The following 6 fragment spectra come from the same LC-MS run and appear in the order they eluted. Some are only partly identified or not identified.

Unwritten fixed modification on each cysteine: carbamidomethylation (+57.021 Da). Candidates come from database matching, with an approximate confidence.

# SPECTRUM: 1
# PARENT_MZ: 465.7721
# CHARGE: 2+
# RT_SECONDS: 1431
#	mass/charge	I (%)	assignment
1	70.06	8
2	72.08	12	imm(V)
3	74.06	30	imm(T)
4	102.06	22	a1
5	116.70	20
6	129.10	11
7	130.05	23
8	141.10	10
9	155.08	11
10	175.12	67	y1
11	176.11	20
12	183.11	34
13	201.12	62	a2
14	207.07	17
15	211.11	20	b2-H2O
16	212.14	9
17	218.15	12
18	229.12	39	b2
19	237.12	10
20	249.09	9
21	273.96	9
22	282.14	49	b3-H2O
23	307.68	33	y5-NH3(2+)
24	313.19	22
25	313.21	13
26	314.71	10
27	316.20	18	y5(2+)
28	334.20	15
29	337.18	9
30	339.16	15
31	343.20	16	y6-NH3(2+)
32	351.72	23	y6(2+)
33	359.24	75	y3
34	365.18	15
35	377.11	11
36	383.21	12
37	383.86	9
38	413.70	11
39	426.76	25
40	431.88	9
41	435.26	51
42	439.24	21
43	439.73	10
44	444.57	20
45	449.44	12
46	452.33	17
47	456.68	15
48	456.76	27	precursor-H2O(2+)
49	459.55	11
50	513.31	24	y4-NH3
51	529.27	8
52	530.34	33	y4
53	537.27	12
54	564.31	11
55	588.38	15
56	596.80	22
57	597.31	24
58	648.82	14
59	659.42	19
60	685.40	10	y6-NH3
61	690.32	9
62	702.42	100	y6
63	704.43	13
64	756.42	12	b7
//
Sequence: EVATK(+43.01)AIR
Estimated confidence: very likely
Organism: Haloferax mediterranei

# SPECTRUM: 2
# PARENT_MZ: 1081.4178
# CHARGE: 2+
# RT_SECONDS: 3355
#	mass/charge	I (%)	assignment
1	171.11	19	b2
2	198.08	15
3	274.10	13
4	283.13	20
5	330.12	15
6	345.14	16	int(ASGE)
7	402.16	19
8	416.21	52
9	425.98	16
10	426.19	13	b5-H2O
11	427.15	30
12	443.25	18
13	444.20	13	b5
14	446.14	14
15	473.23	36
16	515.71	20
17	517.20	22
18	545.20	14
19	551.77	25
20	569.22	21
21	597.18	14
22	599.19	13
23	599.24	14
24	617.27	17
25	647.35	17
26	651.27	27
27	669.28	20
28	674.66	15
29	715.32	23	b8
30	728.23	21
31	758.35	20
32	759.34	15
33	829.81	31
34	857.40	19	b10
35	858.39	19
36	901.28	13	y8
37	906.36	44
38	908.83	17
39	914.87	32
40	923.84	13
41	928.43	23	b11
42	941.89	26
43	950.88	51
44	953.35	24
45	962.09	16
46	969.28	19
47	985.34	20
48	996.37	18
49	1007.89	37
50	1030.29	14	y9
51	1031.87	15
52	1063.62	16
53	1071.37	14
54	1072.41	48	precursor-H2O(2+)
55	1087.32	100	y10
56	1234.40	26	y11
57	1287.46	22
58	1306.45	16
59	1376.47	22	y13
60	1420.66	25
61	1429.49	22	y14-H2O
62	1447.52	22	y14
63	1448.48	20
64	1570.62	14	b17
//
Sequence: VASGEGDVAAAFGEGDDEEADE with a sodium ion in place of a proton (+21.982 Da); the site is not settled
Estimated confidence: toss-up

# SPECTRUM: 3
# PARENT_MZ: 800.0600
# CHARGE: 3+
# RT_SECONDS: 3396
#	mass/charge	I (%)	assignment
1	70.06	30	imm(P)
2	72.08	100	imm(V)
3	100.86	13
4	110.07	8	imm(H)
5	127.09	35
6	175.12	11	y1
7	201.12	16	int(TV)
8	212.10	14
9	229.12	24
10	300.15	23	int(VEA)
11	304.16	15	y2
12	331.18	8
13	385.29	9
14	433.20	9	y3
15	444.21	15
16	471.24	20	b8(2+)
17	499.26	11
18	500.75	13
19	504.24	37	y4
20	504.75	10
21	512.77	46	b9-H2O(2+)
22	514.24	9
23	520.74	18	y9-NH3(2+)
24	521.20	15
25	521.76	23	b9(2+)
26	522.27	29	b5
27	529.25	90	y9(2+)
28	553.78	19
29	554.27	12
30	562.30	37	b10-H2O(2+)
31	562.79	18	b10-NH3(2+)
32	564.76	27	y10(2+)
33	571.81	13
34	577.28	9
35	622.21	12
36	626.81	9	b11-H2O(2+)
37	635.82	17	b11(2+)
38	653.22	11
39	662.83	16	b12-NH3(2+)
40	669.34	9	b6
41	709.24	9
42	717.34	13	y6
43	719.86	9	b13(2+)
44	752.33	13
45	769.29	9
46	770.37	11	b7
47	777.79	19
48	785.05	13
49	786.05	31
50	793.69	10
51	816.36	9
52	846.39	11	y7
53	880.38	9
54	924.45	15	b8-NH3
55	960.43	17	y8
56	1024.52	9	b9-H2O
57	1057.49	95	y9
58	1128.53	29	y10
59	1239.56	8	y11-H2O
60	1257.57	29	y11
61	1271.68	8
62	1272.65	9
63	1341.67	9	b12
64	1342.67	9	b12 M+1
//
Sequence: GVVHEFTK(+43.01)TVEAPNENVAEER
Estimated confidence: very likely
Organism: Haloferax mediterranei

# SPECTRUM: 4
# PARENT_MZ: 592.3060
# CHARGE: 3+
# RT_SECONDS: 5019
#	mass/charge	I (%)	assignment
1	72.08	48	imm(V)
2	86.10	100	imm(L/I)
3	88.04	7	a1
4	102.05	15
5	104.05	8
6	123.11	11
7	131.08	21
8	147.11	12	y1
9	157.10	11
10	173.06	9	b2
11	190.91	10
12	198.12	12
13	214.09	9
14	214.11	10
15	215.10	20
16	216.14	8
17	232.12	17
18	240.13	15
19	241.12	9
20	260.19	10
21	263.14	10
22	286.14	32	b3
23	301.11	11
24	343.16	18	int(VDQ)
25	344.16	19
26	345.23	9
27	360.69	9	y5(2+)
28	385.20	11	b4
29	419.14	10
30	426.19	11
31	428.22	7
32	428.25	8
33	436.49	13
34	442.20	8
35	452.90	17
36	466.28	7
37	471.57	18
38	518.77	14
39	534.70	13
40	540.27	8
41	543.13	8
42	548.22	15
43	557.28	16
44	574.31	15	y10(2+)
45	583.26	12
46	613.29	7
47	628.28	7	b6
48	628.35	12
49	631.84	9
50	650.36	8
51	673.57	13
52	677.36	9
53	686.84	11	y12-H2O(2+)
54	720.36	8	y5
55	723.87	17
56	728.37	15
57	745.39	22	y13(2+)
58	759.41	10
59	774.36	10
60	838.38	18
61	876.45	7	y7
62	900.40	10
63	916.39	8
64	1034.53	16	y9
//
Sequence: DGIVDQLTGGVEK(+43.01)LCK
Estimated confidence: toss-up
Other possibilities: DGIVDQLTGGVEKLCK(+43.01) (long shot)
Localization is not certain.

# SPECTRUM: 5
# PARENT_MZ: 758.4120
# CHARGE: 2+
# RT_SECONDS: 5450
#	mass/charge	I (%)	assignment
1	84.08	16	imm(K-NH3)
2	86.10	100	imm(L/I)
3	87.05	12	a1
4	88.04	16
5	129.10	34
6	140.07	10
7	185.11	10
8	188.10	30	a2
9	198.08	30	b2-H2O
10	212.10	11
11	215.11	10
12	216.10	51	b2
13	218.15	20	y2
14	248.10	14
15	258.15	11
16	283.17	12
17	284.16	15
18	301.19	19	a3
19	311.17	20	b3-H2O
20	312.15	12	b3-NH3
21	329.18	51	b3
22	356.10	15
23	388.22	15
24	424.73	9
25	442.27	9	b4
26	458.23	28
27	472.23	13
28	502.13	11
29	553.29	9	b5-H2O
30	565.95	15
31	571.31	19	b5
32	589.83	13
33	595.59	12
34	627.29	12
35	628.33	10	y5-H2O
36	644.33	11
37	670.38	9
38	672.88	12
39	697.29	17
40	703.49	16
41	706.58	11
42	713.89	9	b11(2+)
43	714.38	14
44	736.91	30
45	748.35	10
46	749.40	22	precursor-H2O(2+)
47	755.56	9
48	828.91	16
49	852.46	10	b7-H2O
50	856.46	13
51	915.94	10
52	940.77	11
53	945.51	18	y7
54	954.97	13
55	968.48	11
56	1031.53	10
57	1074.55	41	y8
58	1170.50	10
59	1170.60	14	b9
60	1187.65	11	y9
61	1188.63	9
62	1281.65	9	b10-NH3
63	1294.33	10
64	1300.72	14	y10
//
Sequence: NTLIEWLEK(+43.01)QKA
Estimated confidence: toss-up
Other possibilities: NTLIEWLEKQK(+43.01)A (long shot)
Localization is not certain.

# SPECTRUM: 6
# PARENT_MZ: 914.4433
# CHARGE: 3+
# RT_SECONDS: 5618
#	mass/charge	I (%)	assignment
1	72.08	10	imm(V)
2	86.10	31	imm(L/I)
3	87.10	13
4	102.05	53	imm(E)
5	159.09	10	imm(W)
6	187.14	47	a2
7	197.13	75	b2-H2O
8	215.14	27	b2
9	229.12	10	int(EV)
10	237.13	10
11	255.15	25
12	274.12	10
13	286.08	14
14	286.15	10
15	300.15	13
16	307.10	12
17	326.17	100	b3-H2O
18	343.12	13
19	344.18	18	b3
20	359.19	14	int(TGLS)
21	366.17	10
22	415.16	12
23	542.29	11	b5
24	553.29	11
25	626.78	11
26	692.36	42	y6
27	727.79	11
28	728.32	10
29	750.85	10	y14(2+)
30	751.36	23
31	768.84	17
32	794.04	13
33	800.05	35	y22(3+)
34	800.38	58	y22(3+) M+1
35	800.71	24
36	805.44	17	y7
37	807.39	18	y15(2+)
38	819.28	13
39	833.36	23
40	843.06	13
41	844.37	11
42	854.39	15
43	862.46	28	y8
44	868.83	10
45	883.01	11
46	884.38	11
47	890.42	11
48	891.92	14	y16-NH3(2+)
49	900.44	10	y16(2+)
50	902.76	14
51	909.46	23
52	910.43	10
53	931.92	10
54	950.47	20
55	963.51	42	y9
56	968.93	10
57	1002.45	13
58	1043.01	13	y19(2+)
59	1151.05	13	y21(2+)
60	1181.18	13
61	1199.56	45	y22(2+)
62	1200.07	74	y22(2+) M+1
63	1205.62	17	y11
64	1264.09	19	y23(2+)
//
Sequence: LTEPTDGEVWLGDTEITGLSSTELR with a sodium ion in place of a proton (+21.982 Da) (unlocalised)
Estimated confidence: very likely
Organism: Haloferax mediterranei

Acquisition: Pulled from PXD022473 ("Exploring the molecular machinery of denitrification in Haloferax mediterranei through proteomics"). Sample source (organism): Haloferax mediterranei ATCC 33500. Protease used: trypsin. The spectra were recorded with CID fragmentation.